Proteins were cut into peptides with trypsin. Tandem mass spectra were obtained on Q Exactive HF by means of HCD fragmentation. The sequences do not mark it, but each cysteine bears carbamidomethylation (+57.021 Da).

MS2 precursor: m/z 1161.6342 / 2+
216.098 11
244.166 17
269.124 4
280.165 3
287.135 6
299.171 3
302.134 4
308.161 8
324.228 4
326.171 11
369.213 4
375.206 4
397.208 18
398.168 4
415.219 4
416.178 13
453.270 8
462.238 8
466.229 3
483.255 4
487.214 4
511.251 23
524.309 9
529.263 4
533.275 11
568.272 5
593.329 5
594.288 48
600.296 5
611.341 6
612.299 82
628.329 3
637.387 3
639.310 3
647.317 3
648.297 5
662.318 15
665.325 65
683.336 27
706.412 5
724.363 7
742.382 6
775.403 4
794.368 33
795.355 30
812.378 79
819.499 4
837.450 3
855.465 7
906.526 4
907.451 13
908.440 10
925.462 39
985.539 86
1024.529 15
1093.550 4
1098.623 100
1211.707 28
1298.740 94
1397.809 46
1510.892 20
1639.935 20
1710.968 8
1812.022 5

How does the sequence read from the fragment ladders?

The neutral mass calculated from the precursor m/z 1161.6342 and charge 2+ is 2321.254 Da.

Series: y; read from: C-terminus; start: water plus a proton (19.018):
y2 244.166: +225.148 = a gap (could be K + P, in either order)
y3 375.206: +131.040 = M
y4 462.238: +87.032 = S
y5 533.275: +71.037 = A
y6 662.318: +129.043 = E
y7 775.403: +113.085 = L/I
y9 985.539: +210.136 = a gap (could be L/I + P, in either order)
y10 1098.623: +113.084 = L/I
y11 1211.707: +113.084 = L/I
y12 1298.740: +87.033 = S
y13 1397.809: +99.069 = V
y14 1510.892: +113.083 = L/I
y15 1639.935: +129.043 = E
y16 1710.968: +71.033 = A
y17 1812.022: +101.054 = T
Spacing between the final y ion and MH+: 510.24 = a gap of unknown composition

b series, reading in from the N-terminus, initial value a proton (1.007):
b? 326.171: +325.164 = a gap of unknown composition
b? 397.208: +71.037 = A
b? 511.251: +114.043 = N
b? 612.299: +101.048 = T
b? 683.336: +71.037 = A
b? 812.378: +129.042 = E
b? 925.462: +113.084 = L/I
b? 1024.529: +99.067 = V

Together the steps give {325.164}ANTAELVSLL{210.136}LEASM{225.148}, with each open stretch written as its mass. Any L could be I.

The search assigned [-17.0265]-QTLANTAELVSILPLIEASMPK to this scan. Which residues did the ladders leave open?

- [-17.0265]-QTL: calculated 325.164, observed 325.164
- PL: calculated 210.137, observed 210.136
- PK: calculated 225.148, observed 225.148
Calculated mass 2321.255 Da; observed 2321.254 Da.

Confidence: 0.99
What each peak is: 1098.623 is y10; 1298.740 is y12; 985.539 is y9; 612.299 is b6; 812.378 is b8; 665.325 is b7-H2O; 594.288 is b6-H2O; 1397.809 is y13; 925.462 is b9; 794.368 is b8-H2O; 795.355 is b8-NH3; 1211.707 is y11; 683.336 is b7; 511.251 is b5; 1510.892 is y14; 1639.935 is y15; 397.208 is b4; 244.166 is y2; 1024.529 is b10; 662.318 is y6; 416.178 is internal-NTAE; 907.451 is b9-H2O; 533.275 is y5; 326.171 is b3; 216.098 is internal-NT; 908.440 is b9-NH3; 524.309 is internal-PLIEA; 462.238 is y4; 1710.968 is y16; 453.270 is internal-PLIE; 308.161 is b3-H2O; 611.341 is internal-PLIEAS; 287.135 is internal-ANT; 1812.022 is y17; 415.219 is internal-TAEL; 1093.550 is b11-H2O; 375.206 is y3; 324.228 is internal-ILP; 302.134 is internal-TAE; 369.213 is a4; 775.403 is y7; 269.124 is internal-ANT-H2O; 483.255 is a5; 299.171 is internal-LAN